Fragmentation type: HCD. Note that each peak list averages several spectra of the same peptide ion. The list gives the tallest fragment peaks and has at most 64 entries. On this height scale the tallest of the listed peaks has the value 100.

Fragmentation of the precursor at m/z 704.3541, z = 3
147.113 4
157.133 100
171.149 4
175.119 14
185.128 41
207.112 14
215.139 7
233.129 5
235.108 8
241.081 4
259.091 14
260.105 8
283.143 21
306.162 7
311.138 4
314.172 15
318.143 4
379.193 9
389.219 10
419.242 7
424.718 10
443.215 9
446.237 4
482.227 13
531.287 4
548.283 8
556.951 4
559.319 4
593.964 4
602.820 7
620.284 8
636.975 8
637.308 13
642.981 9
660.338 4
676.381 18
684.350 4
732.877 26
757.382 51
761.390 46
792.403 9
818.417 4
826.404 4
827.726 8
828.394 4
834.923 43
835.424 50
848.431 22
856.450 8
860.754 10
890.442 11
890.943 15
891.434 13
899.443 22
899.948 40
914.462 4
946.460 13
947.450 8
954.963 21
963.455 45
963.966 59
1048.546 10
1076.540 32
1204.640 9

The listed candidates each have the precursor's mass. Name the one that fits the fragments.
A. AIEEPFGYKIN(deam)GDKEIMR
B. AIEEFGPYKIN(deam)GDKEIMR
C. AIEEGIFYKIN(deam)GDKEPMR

Candidate B: AIEEFGPYKIN(deam)GDKEIMR.

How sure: secure
Identified fragments:
a2	157.13
y1	175.12
b2	185.13
EE-H2O internal	241.08
EE internal	259.09
y2	306.16
b3	314.17
GPY internal	318.14
PYK internal	389.22
y3	419.24
y7²⁺	424.72
b4	443.22
GPYK internal	446.24
y8²⁺	482.23
y4	548.28
y10²⁺	602.82
y16³⁺	642.98
y5	676.38
y11²⁺	684.35
y12²⁺	732.88
y13²⁺	761.39
y14-NH3²⁺	826.40
y14²⁺	834.92
y14²⁺+i	835.42
y7	848.43
y15-H2O²⁺	890.44
y15-H2O²⁺+i	890.94
y15-H2O²⁺+2i	891.43
y15²⁺	899.44
y15²⁺+i	899.95
y16-H2O²⁺	954.96
y8	963.46
y16²⁺	963.97
y9	1076.54
y10	1204.64